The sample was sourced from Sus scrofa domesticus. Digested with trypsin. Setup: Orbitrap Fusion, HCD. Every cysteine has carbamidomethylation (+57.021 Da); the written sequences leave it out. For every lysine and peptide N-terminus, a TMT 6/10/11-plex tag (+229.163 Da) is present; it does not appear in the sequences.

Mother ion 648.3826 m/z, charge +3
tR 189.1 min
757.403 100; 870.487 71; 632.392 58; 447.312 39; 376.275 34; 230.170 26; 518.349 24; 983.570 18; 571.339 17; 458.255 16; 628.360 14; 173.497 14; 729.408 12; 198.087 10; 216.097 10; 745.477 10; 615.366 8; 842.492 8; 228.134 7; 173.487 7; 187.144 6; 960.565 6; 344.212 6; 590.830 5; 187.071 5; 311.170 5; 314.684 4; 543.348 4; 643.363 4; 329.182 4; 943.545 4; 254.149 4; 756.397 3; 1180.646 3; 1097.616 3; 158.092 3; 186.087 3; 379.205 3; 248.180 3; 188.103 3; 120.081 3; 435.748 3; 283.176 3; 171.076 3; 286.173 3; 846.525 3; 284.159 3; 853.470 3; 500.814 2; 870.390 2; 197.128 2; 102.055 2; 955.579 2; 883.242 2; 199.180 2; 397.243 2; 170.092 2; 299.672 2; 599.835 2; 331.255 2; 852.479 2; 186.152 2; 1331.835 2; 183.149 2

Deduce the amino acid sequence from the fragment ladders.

Given a precursor m/z of 648.3826 and a charge of 3+, the neutral mass equals 1942.126 Da.

y series | from C-terminus | start H2O + H+ (19.018):
y1 376.275: +357.257 = K(+229.16)
y2 447.312: +71.037 = A
y3 518.349: +71.037 = A
y4 632.392: +114.043 = N
y5 745.477: +113.085 = L/I
y6 846.525: +101.048 = T
y7 960.565: +114.040 = N
Gap between the last y ion and the whole peptide (MH+): 982.57 = a gap, left open

Reading the b ions from the N-terminus, with a proton (1.007) as the start:
b1 344.212: +343.205 = N with the terminal +229.16
b2 458.255: +114.043 = N
b3 571.339: +113.084 = L/I
b4 628.360: +57.021 = G
b5 757.403: +129.043 = E
b6 870.487: +113.084 = L/I
b7 983.570: +113.083 = L/I
b8 1097.616: +114.046 = N

The sequence assigned to this spectrum is NNLGELINTLNAAK, and its computed mass is 1942.125 Da. The masses do not tell L from I, so that choice is not read from the ladders.

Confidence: 0.99
What each peak is: 102.06 is immonium E | 158.09 is NA-CO internal | 186.09 is NA internal | 187.07 is GE internal | 188.10 is NT-CO internal | 198.09 is NT-H2O internal | 216.10 is NT internal | 228.13 is NL internal | 230.17 is whole tag | 311.17 is INT-H2O internal | 329.18 is INT internal | 344.21 is b1 | 376.28 is y1 | 447.31 is y2 | 458.26 is b2 | 518.35 is y3 | 543.35 is a3 | 571.34 is b3 | 615.37 is y4-NH3 | 628.36 is b4 | 632.39 is y4 | 729.41 is a5 | 745.48 is y5 | 757.40 is b5 | 842.49 is a6 | 846.53 is y6 | 852.48 is b6-H2O | 870.49 is b6 | 943.55 is y7-NH3 | 955.58 is a7 | 960.57 is y7 | 983.57 is b7 | 1097.62 is b8 | 1180.65 is b9-H2O